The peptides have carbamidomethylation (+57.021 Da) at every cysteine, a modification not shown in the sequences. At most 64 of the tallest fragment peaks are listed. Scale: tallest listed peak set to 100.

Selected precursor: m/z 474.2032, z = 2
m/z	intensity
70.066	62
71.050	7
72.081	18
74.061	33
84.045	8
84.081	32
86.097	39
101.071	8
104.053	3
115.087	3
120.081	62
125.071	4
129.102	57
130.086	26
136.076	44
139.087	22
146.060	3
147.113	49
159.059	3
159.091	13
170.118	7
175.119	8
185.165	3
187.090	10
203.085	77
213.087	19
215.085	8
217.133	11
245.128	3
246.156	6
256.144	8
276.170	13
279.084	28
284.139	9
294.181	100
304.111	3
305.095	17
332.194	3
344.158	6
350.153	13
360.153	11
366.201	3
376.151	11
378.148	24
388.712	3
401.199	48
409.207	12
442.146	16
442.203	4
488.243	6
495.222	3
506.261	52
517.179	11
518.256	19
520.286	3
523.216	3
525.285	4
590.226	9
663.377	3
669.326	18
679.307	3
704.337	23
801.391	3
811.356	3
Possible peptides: {"M[Oxidation]MYPDFK": "moderate, 75%", "MM[Oxidation]YPDFK": "very weak, 20%"}
The site of the modification is ambiguous.
Measured neutral mass: 946.392 Da
Peak labels (top candidate): P immonium 70.066, K-NH3 immonium 84.081, M immonium 104.053, F immonium 120.081, y1-H2O 129.102, y1-NH3 130.086, Y immonium 136.076, y1 147.113, internal-PD 213.087, b2-CH4SO 215.085, y2-H2O 276.170, b2 279.084, y2 294.181, internal-PDF 360.153, internal-YPD 376.151, b3-CH4SO 378.148, y3 409.207, b3 442.146, parent-CH4SO^2+ 442.203, y4 506.261, internal-YPDF 523.216, b5-CH4SO 590.226, y5 669.326
Apparently also in the isolation window: FPWGEGQK, charge 2, m/z 474.73; its peaks: b2 245.128, y3 332.194, y5 518.256, y6 704.337, y7 801.391

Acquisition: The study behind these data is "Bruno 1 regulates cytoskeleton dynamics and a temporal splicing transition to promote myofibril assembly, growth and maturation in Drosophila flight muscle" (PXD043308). Origin (species): Drosophila melanogaster. Sample details: material: flight muscle. Digest: trypsin. Fragmentation was carried out by HCD, with Q Exactive HF as the instrument.